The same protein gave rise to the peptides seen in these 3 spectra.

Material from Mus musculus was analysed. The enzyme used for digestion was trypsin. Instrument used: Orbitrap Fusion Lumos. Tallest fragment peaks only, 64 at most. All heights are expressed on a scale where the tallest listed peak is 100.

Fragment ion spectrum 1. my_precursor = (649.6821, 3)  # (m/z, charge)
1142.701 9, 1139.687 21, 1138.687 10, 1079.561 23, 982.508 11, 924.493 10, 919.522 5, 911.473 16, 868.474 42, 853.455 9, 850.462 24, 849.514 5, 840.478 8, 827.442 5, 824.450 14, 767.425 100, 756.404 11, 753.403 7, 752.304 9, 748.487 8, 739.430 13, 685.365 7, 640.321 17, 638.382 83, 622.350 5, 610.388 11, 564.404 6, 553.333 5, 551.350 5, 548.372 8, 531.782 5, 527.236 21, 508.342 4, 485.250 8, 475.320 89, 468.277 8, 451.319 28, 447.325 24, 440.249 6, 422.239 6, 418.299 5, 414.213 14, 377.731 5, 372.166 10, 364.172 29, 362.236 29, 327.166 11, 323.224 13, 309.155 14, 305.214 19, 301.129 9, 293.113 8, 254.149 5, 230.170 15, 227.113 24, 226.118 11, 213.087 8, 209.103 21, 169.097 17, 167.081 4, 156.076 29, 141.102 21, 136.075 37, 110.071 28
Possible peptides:
1) (tmtpro)-GIYETPAGTILYHAH (prob. 99%)
Marked peaks:
ion	m/z
immonium H	110.071
immonium Y	136.075
internal PA-28	141.102
y1	156.076
internal PA	169.097
y2-18	209.103
internal PAG	226.118
y2	227.113
internal YE	293.113
internal YH	301.129
tag ion	305.214
internal TPAG	327.166
b1	362.236
y3	364.172
internal YHA	372.166
internal LYH	414.213
internal PAGTI	440.249
a2	447.325
b2	475.320
internal LYHA	485.250
y4	527.236
internal PAGTIL	553.333
a3	610.388
b3	638.382
y5	640.321
a4	739.430
y6	753.403
b4	767.425
a5	840.478
b5-18	850.462
b5	868.474
y8	911.473
y9	982.508
y10	1079.561

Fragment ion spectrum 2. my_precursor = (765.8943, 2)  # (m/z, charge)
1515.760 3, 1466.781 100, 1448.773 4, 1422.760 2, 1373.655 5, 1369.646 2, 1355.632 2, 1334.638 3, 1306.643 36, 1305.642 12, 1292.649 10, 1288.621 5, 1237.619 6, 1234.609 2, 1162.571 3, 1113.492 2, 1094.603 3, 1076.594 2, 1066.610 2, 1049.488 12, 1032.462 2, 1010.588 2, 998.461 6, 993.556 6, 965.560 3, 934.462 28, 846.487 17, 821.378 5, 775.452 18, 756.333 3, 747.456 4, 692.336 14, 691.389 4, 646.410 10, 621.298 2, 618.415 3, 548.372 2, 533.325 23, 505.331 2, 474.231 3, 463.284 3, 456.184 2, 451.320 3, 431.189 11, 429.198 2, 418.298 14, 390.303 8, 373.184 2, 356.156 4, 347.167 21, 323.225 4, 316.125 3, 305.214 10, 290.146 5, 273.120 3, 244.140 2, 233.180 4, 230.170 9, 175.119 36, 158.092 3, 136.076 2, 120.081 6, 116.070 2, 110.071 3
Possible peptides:
1) (tmtpro)-LDIEAFTM(ox)DR (prob. 99%)
Marked peaks:
ion	m/z
immonium F	120.081
y1-17	158.092
y1	175.119
y2-17	273.120
y2	290.146
tag ion	305.214
y3-64	373.184
a1	390.303
b1	418.298
internal DIEA	429.198
y4-64	474.231
a2	505.331
b2	533.325
a3	618.415
y5-64	621.298
b3	646.410
y6-64	692.336
a4	747.456
y6	756.333
b4	775.452
y7-64	821.378
b5	846.487
y8-64	934.462
a6	965.560
b6	993.556
y8	998.461
y9-64	1049.488
a7	1066.610
b7-18	1076.594
b7	1094.603
y9	1113.492

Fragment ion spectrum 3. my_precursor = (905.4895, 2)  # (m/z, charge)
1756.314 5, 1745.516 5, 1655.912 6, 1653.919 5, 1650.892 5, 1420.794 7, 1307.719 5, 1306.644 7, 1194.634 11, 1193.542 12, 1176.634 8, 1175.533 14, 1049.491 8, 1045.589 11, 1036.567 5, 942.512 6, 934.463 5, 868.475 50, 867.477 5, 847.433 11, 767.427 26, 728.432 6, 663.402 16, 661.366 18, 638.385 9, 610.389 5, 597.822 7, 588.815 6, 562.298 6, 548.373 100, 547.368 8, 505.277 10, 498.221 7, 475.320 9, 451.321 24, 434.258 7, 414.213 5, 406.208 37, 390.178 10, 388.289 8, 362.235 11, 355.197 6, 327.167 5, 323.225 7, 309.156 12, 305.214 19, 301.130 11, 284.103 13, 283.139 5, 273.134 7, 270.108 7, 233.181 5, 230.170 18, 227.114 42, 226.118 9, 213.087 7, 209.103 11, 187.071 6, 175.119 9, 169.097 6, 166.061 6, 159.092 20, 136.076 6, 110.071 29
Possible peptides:
1) (tmtpro)-GIYETPAGTILYHA (prob. 99%)
Marked peaks:
ion	m/z
immonium H	110.071
immonium Y	136.076
y2-18	209.103
internal PAG	226.118
y2	227.114
tag ion	305.214
internal TPAG	327.167
b1	362.235
y3	390.178
internal LYH	414.213
b2	475.320
a3	610.389
b3	638.385
b4	767.427
b5	868.475
y9	942.512
b7	1036.567
b9-18	1176.634
b9	1194.634
b10	1307.719
b11	1420.794

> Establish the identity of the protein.
Argininosuccinate synthase (Ass1, P16460).

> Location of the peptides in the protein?
GIYETPAGTILYHA (280-293), GIYETPAGTILYHAH (280-294), LDIEAFTMDR (295-304).

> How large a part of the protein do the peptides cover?
The sequence coverage is 25 of 412 residues, equal to 6%.